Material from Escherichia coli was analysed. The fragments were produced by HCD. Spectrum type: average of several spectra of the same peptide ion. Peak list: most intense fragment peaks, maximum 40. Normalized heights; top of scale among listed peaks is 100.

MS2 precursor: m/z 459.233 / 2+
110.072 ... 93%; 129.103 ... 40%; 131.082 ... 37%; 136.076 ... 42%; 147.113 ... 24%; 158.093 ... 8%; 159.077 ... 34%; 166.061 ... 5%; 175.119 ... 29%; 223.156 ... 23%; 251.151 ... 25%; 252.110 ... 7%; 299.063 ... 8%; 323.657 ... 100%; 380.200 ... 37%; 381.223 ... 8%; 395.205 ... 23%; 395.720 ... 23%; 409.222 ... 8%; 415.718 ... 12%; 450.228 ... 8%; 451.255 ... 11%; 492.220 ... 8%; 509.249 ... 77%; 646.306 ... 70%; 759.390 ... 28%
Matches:
1) SALHNGYR, 99%
Mods: none | Bond coverage: 6 of 7
Peaks accounted for:
110.072 ... 93% H immonium; 129.103 ... 40% ?; 131.082 ... 37% a2; 136.076 ... 42% Y immonium; 147.113 ... 24% ?; 158.093 ... 8% y1-17; 159.077 ... 34% b2; 166.061 ... 5% ?; 175.119 ... 29% y1; 223.156 ... 23% LH-28 internal; 251.151 ... 25% LH internal; 252.110 ... 7% HN internal; 299.063 ... 8% ?; 323.657 ... 100% y5(2+); 380.200 ... 37% y6(2+); 381.223 ... 8% a4; 395.205 ... 23% y3; 395.720 ... 23% ?; 409.222 ... 8% b4; 415.718 ... 12% y7(2+); 450.228 ... 8% p-18(2+); 451.255 ... 11% ?; 492.220 ... 8% y4-17; 509.249 ... 77% y4; 646.306 ... 70% y5; 759.390 ... 28% y6